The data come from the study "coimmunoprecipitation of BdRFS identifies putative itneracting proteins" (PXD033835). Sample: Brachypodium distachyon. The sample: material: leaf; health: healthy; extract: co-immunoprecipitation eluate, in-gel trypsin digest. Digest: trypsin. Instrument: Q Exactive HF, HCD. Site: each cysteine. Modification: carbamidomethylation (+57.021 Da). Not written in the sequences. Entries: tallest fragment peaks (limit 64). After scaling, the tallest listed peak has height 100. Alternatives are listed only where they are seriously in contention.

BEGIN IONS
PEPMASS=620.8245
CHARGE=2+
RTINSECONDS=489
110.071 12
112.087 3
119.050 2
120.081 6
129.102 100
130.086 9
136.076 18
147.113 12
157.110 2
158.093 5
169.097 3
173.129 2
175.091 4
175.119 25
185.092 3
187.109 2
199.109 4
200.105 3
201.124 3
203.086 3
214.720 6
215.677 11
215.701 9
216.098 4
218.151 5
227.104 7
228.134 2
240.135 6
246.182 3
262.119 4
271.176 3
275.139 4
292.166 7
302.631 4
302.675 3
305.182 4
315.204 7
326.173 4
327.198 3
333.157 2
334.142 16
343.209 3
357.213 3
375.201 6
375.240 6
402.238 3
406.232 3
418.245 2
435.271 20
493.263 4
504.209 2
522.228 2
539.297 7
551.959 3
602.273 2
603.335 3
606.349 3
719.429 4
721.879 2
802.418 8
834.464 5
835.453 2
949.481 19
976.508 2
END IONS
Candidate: YKDDLLSTSAK
Est. probability: 99%
Modified residues: none
Chemical formula: C54H89N13O20
Matched intensity: 46%
Backbone bonds with an ion: 10 of 10
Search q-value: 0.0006
Taxon: Brachypodium distachyon
Precursor neutral mass: 1239.634 Da
Order not fixed by the main ion series: none
Explained peaks: 147.113 = y1; 218.151 = y2; 305.182 = y3; 406.232 = y4; 493.263 = y5; 606.349 = y6; 719.429 = y7; 834.464 = y8; 949.481 = y9; 539.297 = y10²⁺; 292.166 = b2; 522.228 = b4; 129.102 = y1-H2O; 130.086 = y1-NH3; 201.124 = y2-NH3; 275.139 = b2-NH3; 504.209 = b4-H2O; 136.076 = Y immonium